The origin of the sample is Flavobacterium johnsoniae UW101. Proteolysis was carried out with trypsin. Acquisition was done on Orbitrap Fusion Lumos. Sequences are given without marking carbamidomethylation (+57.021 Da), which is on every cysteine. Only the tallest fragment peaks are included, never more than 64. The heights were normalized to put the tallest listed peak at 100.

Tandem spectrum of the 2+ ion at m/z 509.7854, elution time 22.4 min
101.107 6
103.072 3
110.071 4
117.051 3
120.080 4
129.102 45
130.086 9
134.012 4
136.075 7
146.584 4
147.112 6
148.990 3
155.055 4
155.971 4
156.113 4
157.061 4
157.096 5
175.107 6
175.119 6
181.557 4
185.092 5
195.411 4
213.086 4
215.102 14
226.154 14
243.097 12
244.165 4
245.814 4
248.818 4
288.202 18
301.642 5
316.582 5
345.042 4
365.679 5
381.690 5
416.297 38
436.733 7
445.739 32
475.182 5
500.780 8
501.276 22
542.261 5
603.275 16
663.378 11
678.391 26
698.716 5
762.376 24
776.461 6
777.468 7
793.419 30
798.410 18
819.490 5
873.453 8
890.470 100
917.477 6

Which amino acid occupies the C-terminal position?
Lysine (K).

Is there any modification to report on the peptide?
None to report.

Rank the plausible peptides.
1) KPDFDLRK, confident

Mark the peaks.
147.11 -> y1 +K, 416.30 -> y3 +LR, 678.39 -> y5 +FD, 793.42 -> y6 +D, 890.47 -> y7 +P, 445.74 -> y7 2+, 226.15 -> b2 +KP, 603.28 -> b5 +DFD, 436.73 -> b7 2+ +LR, 129.10 -> y1-H2O, 130.09 -> y1-NH3, 101.11 -> a1, 500.78 -> parent-H2O 2+, 501.28 -> parent-NH3 2+, 185.09 -> PD-CO internal, 213.09 -> PD internal, 475.18 -> PDFD internal, 120.08 -> Imm-F

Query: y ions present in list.
y1, y3, y5, y6 and y7.

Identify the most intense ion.
m/z 890.470 corresponds to y7, i.e. the last 7 residues (PDFDLRK), charge 1+.

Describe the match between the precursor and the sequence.
Calc. m/z 509.7876, error -4.4 ppm.